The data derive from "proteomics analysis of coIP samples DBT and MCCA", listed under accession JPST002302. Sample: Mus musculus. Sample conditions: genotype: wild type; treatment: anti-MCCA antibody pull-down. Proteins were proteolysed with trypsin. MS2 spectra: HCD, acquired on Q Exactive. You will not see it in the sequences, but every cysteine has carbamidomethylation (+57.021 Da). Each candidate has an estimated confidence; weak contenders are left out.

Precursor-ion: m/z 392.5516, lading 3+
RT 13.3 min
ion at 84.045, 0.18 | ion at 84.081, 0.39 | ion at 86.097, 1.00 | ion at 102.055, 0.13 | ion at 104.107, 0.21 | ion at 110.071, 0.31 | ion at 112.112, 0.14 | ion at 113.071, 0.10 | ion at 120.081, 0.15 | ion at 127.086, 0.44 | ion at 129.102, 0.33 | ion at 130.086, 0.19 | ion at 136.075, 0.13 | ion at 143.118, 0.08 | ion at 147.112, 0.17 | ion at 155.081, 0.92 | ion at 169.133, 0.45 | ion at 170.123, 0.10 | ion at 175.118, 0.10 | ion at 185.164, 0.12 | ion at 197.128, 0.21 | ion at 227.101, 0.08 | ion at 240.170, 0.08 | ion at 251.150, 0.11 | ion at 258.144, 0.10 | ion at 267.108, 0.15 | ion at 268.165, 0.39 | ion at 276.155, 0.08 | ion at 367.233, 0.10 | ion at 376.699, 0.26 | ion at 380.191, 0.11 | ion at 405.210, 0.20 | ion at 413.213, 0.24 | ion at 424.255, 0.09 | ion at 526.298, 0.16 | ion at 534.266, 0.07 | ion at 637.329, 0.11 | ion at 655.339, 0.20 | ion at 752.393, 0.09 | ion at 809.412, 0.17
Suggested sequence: (+26)-AGLVGPELHEK [probable]
Calculated mass: 1174.6346 Da
Error: -1.4 ppm
Intensity explained: 78%
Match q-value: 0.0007
From protein: Plectin (Plec, Q9QXS1)
Species: Mus musculus
Neutral mass: 1174.633 Da
Order taken from the database: A1-G2
Interpreted peaks: 147.112 -> y1, 276.155 -> y2, 413.213 -> y3, 526.298 -> y4, 655.339 -> y5, 752.393 -> y6, 376.699 -> y6^2, 809.412 -> y7, 405.210 -> y7^2, 155.081 -> b2, 268.165 -> b3, 367.233 -> b4, 424.255 -> b5, 129.102 -> y1-H2O, 130.086 -> y1-NH3, 258.144 -> y2-H2O, 637.329 -> y5-H2O, 127.086 -> a2, 240.170 -> a3, 227.101 -> PE internal, 251.150 -> LH internal, 267.108 -> HE internal, 380.191 -> ELH internal, 84.045 -> imm. E-H2O, 84.081 -> imm. K-NH3, 86.097 -> imm. L/I, 102.055 -> imm. E, 110.071 -> imm. H